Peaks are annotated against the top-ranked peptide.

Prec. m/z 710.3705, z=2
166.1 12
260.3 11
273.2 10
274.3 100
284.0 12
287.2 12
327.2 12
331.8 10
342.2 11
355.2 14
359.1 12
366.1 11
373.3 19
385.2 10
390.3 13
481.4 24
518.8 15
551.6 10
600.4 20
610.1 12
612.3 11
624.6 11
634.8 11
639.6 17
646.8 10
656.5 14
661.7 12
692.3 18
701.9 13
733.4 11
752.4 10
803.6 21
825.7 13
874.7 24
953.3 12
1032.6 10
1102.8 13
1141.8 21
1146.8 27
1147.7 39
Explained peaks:
  274.3 y2
  803.6 y9
  874.7 y10
  1146.8 b12
  287.2 b2-NH3
  600.4 b5-NH3
Rank 1: FRELAASAGAGDVR
P(correct): 60%
Not ruled out: other [40%]

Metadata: enzyme=trypsin. Fragmented using HCD. MS2 resolution: low (0.5 m/z tolerance).